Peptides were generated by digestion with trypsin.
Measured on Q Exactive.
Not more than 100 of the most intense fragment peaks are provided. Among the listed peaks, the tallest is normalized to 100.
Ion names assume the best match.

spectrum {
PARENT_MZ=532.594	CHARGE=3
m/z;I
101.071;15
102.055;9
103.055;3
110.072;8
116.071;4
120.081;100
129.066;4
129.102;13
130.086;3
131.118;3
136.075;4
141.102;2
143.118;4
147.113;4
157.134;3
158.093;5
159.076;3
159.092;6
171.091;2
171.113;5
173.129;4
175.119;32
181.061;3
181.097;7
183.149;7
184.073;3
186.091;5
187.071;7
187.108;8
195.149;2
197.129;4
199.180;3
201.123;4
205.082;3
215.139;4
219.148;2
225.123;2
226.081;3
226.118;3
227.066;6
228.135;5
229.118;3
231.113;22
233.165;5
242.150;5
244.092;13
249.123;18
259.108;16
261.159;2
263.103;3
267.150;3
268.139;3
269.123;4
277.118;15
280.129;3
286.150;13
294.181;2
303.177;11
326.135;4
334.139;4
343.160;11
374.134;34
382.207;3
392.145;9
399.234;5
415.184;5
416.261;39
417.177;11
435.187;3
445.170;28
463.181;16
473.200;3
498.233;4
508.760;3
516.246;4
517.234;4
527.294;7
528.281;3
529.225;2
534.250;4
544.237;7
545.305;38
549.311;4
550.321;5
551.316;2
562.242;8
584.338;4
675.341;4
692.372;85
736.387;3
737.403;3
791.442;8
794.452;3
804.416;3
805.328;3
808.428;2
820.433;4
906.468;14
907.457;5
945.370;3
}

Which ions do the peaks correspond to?
y1 (175.12), y2 (303.18), y3 (416.26), y4 (545.31), y5 (692.37), y6 (791.44), y7 (906.47), b2 (277.12), b3 (392.15), b4 (463.18), b7 (805.33), y1-NH3 (158.09), y2-NH3 (286.15), y3-NH3 (399.23), y4-H2O (527.29), y4-NH3 (528.28), y5-NH3 (675.34), y8-H2O(2+) (508.76), b2-H2O (259.11), b3-H2O (374.13), b4-H2O (445.17), b5-H2O (544.24), a1 (102.06), a2 (249.12), a4 (435.19), int AV-CO (143.12), int DA-CO (159.08), int AV (171.11), int DA (187.07), int VQ (228.14), int LQ (242.15), int QD (244.09), int FD (263.10), int FDA (334.14), int VQD (343.16), imm. Q (101.07), imm. F (120.08)

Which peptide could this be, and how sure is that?
EFDAVQDVFELQR
Confidence in the match: confident

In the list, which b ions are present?
b2, b3, b4 and b7.

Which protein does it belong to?
Cytochrome c oxidase subunit 6, mitochondrial (cox-6, Q01359), residues 58 to 70.